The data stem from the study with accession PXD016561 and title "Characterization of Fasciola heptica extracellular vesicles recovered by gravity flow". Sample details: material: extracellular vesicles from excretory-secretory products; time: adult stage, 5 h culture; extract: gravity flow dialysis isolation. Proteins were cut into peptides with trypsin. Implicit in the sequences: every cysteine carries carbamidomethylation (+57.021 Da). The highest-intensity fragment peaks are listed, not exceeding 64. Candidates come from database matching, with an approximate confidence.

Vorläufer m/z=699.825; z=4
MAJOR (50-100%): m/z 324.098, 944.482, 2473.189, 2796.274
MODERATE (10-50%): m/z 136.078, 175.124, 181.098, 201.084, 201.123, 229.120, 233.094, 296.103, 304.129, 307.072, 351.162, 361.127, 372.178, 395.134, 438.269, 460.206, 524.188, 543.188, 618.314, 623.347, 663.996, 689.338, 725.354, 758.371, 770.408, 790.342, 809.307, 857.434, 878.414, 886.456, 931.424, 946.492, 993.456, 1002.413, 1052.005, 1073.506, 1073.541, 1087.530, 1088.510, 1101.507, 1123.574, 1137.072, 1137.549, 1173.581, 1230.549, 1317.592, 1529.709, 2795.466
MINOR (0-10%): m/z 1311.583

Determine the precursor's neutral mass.
2795.271 Da, i.e. (m/z − 1.00728) × 4.

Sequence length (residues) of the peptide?
24 amino acid residues.

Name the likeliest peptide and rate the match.
1. YCAEVADTDNRESIVESSFNAYKK (prob. 99%)

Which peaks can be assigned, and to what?
136.078 immonium Y; 201.123 internal SI; 229.120 internal EV; 296.103 a2; 324.098 b2; 395.134 b3; 438.269 y3; 524.188 b4; 623.347 y5; 725.354 y19^3; 758.371 y20^3; 770.408 y6; 809.307 b7; 878.414 y23^3; 886.456 y15^2; 944.482 y8; 1052.005 y18^2; 1073.541 y9; 1087.530 y19^2; 1137.072 y20^2; 2473.189 y22; 2796.274 precursor

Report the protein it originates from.
Tyrosine 3-monooxygenase/tryptophan 5-monooxygenase activation protein theta polypeptide (D915_008637, A0A4E0RXJ7), residues 207 to 230.